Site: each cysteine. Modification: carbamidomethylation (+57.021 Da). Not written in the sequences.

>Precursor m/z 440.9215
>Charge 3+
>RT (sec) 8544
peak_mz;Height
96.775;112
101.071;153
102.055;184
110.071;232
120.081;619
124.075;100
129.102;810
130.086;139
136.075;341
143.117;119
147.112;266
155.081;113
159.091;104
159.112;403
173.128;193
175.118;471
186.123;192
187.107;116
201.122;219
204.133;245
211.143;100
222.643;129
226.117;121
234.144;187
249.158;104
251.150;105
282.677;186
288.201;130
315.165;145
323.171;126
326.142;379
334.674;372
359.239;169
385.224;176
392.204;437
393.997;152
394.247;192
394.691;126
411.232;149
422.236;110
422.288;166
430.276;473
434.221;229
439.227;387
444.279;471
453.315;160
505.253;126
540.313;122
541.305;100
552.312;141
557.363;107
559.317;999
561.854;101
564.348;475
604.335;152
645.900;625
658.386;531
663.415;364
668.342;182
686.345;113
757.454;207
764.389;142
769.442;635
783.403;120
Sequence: ISTHIPDIPLSK (99%)
Modified residues: none | Calculated mass: 1319.7449 Da | Matched intensity: 31% | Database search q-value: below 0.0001 | Precursor neutral mass: 1319.743 Da
Peak assignments:
y1 +K	147.112
y2 +S	234.144
y4 +PL	444.279
y4^2	222.643
y5 +I	557.363
y7 +PD	769.442
y7^2	385.224
y11^2	604.335
b2 +IS	201.122
b4 +TH	439.227
b5 +I	552.312
b7 +PD	764.389
y1-H2O	129.102
y1-NH3	130.086
a2	173.128
a4	411.232
STH internal	326.142
imm(H)	110.071
Likely also present: KLPPQVVEAALR (3+), giving y1 175.118, y2 288.201, y3 359.239, y4 430.276, y5 559.317, b5 564.348, y6 658.386, b6 663.415, y7 757.454

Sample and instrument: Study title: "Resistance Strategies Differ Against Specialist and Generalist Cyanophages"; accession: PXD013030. The sample: organism: Synechococcus; treatment: cyanophage infection. Proteins were digested with trypsin. Precursors were fragmented using HCD; instrument: Q Exactive.